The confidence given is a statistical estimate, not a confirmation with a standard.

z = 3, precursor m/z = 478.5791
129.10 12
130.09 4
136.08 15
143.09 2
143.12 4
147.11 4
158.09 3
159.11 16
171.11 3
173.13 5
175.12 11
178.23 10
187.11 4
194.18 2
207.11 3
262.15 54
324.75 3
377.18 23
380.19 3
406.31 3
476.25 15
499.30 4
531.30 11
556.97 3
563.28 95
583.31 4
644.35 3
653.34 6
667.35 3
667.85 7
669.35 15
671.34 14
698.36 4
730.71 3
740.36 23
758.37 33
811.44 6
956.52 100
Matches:
1. KQLEGDSLSVDSR (confidence 0.99)
Modifications: none; Calculated monoisotopic mass: 1432.7158 Da; Precursor error: -0.2 ppm; Share of listed intensity explained: 54%; Bond coverage: 7 of 12; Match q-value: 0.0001; Protein's organism: Trichoplusia ni; Residues the ladder does not order: K1-D6
Annotated peaks: 158.09 [y(1)-NH3], 159.11 [internal SV-CO], 175.12 [y(1)], 187.11 [internal SV], 262.15 [y(2)], 377.18 [y(3)], 476.25 [y(4)], 563.28 [y(5)], 671.34 [b(6)], 740.36 [b(7)-H2O], 758.37 [b(7)]

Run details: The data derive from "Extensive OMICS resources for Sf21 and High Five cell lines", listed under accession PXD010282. Species in the dataset: Spodoptera frugiperda and Trichoplusia ni. The sample: strain: High Five; material: cells; extract: tryptic peptides, high pH reversed-phase prefractionated; method: MaxQuant Andromeda peak list, HCD FTMS. Proteins were digested with trypsin. Multiply charged fragments may be listed at their singly charged m/z, since the data were charge-deconvoluted.